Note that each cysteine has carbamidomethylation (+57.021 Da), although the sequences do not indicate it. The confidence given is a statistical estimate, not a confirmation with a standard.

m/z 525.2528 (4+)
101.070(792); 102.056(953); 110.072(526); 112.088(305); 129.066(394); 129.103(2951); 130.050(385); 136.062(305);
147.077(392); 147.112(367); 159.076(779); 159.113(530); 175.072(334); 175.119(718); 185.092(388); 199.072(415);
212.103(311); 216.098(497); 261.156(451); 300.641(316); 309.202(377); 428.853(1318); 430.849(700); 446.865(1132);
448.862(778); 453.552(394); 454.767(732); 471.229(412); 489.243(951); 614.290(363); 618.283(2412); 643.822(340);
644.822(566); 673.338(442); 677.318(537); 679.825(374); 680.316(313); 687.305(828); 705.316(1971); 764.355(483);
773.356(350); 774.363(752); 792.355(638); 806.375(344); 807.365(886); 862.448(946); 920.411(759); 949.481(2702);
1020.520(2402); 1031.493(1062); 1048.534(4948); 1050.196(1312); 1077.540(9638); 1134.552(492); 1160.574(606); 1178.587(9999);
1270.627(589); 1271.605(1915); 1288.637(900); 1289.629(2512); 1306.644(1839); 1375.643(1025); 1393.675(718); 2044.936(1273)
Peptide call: SRTGSESSQTGASATSGRNTR 98%
Calculated monoisotopic mass: 2096.9795 Da
Precursor error: +1.2 ppm
Explained intensity: 63%
Cleavages seen: 10 of 20
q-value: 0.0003
Protein's organism: Mus musculus
Order not shown by the fragments: S1-S5, A14-T20
Peak labels: 1178.59 y12+ | 1077.54 y11+ | 949.48 y9+ | 1289.63 y13-NH3+ | 618.28 b6+ | 1020.52 y10+ | 705.32 b7+ | 1306.64 y13+ | 102.06 immonium E | 489.24 b5+ | 862.45 y8+ | 1288.64 y13-H2O+ | 687.31 b7-H2O+ | 101.07 immonium Q | 159.08 int TG | 920.41 b9+ | 175.12 y1+ | 1393.68 y14+ | 792.36 b8+ | 1160.57 y12-H2O+ | 644.82 y13-H2O++ | 677.32 a7+ | 216.10 int SQ | 764.36 a8+ | 673.34 y6-NH3+ | 471.23 b5-H2O+ | 129.07 int GA | 147.08 int SS-CO | 175.07 int SS | 300.64 b6-H2O++ | 112.09 immonium R-NH3

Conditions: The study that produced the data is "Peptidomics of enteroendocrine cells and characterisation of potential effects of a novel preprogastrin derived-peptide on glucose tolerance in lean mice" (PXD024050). Organism(s): Mus musculus. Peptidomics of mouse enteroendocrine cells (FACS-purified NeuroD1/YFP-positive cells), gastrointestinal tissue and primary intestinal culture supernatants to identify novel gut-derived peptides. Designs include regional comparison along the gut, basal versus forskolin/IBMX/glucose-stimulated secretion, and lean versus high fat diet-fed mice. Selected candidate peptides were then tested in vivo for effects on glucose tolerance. No protease was added before measurement. Spectra were acquired on Q Exactive.